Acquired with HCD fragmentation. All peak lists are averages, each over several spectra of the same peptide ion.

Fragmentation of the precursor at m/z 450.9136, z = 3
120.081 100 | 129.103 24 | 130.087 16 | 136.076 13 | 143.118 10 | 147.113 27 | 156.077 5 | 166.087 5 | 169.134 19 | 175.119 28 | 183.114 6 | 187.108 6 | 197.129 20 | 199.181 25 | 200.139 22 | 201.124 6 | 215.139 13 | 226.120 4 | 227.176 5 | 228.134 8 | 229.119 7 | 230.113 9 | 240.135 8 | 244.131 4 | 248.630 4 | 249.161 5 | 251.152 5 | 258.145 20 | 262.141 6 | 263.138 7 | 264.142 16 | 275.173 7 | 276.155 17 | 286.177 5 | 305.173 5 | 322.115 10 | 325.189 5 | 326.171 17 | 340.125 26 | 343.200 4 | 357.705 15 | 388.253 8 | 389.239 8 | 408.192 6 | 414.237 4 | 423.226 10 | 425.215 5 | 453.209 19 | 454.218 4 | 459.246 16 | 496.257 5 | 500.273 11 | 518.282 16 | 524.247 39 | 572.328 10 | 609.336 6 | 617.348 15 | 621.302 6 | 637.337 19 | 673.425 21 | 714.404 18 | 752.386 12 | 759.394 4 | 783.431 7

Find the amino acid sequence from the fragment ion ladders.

For the precursor at m/z 450.9136 in charge state 3+, the neutral mass is 1349.719 Da.

For the y series, read from the C-terminus and start from water plus a proton (19.018):
y1 147.113: +128.095 = K
y2 276.155: +129.042 = E
y3 389.239: +113.084 = L/I
y4 518.282: +129.043 = E
y5 617.348: +99.066 = V
y6 714.404: +97.056 = P
Remaining mass between the last y ion and MH+: 636.32 = a gap, left open

b ladder as read from the N-terminus, with a proton (1.007) as the base:
b 340.125: +339.118 = a gap, left open
b 453.209: +113.084 = L/I
b 524.247: +71.038 = A

Given the precursor mass, the b ion at 524.247 and the y ion at 714.404 break bonds that are 113.08 apart: L/I

So far the sequence reads [gap 339.118]LALPVELEK, with masses in place of the unread parts. Read L as L or I.

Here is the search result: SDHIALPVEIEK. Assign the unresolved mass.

Gap 339.118 -> SDH (339.118)
The whole peptide comes to 1349.719 Da, against 1349.719 measured.

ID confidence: very high
Annotation:
y1-H2O: 129.103
y1-NH3: 130.087
y1: 147.113
y2-H2O: 258.145
y2: 276.155
b3-H2O: 322.115
internal PVE: 326.171
b3: 340.125
y6++: 357.705
y3: 389.239
a4: 425.215
b4: 453.209
b4 isotope: 454.218
a5: 496.257
y4-H2O: 500.273
y4: 518.282
b5: 524.247
y5: 617.348
y6: 714.404